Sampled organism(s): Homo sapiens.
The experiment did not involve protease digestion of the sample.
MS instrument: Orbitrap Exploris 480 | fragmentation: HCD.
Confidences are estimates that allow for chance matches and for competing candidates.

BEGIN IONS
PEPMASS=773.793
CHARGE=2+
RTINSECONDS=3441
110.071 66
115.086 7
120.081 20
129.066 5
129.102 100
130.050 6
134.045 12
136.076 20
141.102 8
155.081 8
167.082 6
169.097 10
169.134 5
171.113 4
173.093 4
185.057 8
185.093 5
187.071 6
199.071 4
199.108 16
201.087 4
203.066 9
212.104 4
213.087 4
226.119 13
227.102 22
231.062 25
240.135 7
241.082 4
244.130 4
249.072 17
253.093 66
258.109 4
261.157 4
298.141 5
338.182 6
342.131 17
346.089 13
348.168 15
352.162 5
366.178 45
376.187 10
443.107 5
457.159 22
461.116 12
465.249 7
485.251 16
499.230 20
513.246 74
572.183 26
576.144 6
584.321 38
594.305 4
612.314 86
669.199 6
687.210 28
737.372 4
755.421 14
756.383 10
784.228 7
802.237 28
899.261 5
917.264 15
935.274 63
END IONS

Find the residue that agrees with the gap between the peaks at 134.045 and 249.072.
For a gap of 115.027, the match is aspartate (D), with residue mass 115.027.

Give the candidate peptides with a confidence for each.
HDIFVPEDDDDDD, probability 99%

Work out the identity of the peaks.
612.31 (b(5)+) | 513.25 (b(4)+) | 110.07 (immonium H) | 253.09 (b(2)+) | 935.27 (y(8)+) | 366.18 (b(3)+) | 584.32 (a(5)+) | 687.21 (int(PEDDDD)) | 572.18 (int(PEDDD)) | 231.06 (y(2)-H2O+) | 227.10 (int(PE)) | 457.16 (int(PEDD)) | 120.08 (immonium F) | 342.13 (int(PED)) | 249.07 (y(2)+) | 485.25 (a(4)+) | 199.11 (int(PE-CO)) | 348.17 (b(3)-H2O+) | 917.26 (y(8)-H2O+) | 346.09 (y(3)-H2O+) | 461.12 (y(4)-H2O+) | 134.05 (y(1)+) | 376.19 (int(DIF)) | 576.14 (y(5)-H2O+) | 338.18 (a(3)+) | 594.31 (b(5)-H2O+)

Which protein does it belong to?
Essential MCU regulator, mitochondrial (SMDT1, Q9H4I9), residues 95 to 107.

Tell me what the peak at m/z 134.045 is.
m/z 134.045 is y(1)+: the last residue (D), charge 1+.